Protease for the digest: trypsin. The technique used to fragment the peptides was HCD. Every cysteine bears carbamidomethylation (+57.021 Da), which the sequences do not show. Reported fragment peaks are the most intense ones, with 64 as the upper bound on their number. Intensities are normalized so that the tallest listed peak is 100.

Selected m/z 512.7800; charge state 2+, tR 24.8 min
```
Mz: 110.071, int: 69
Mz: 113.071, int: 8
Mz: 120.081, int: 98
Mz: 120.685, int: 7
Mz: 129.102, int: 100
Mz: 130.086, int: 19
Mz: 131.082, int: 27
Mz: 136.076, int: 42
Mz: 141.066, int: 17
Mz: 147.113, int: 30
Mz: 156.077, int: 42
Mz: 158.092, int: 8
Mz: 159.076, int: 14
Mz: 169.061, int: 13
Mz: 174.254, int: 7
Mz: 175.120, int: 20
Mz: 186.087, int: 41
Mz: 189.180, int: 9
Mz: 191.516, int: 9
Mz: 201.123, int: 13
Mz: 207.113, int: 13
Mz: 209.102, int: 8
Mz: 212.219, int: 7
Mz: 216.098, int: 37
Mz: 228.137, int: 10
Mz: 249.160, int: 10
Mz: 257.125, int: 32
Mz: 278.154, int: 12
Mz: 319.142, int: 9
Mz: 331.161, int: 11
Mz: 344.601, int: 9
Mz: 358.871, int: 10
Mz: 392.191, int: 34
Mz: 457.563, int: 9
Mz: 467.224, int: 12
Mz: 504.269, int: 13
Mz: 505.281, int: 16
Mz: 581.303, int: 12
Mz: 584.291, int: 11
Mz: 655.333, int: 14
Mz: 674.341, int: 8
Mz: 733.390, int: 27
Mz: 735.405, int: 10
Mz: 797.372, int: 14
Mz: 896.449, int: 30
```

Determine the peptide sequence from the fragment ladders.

The precursor sits at m/z 512.7800 with charge 2+, so the neutral mass is 1023.545 Da.

y ions read from the C-terminal end; the starting point is water plus a proton (19.018):
y1 147.113: +128.095 = K
y2 278.154: +131.041 = M
y3 392.191: +114.037 = N
y4 505.281: +113.090 = L/I
y6 733.390: +228.109 = maybe D + L/I, or E + V, or M + P; order not shown
y7 896.449: +163.059 = Y
Difference between MH+ and the last y ion: 128.10 = K

Result: KY{228.109}LNMK, incomplete where a mass is shown. L = Leu or Ile.

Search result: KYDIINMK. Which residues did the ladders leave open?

228.109 Da is DI, whose residues add up to 228.111.
Total: 1023.542 Da calculated, 1023.545 Da from the precursor.

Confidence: secure, 99%
Ions assigned:
- y1-H2O, 129.102
- immonium Y, 136.076
- y3, 392.191
- y7, 896.449
- y1, 147.113
- y6, 733.390
- y1-NH3, 130.086
- y4, 505.281
- precursor-NH3(2+), 504.269
- y2, 278.154